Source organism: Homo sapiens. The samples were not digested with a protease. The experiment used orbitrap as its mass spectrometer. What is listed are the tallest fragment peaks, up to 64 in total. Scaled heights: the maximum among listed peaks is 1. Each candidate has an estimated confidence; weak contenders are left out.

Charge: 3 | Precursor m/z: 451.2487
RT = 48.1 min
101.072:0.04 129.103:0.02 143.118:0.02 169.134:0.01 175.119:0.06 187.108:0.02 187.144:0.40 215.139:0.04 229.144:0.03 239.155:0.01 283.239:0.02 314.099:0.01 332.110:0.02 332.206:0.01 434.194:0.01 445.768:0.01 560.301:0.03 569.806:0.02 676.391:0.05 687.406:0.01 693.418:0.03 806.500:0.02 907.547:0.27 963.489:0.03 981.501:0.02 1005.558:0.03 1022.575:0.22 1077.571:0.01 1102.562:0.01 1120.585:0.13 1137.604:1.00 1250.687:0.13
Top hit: TIDDTISKFRR
Certainty: 99%
Precursor error: -1.0 ppm | Backbone bonds with an ion: 7 of 10 | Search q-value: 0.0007 | Source protein: Clathrin interactor 1 (CLINT1, Q14677) | Location: 211-221 | Taxon: Homo sapiens | Stretches of unproven order: S7-R10
Explained peaks: {"y1": 175.119, "a2": 187.144, "b2": 215.139, "int. DDT-H2O": 314.099, "int. DDT": 332.110, "y7-NH3 2+": 445.768, "y9-H2O 2+": 560.301, "y5-NH3": 676.391, "y5": 693.418, "y6": 806.500, "y7": 907.547, "y8-NH3": 1005.558, "y8": 1022.575, "y9-NH3": 1120.585, "y9": 1137.604, "y10": 1250.687}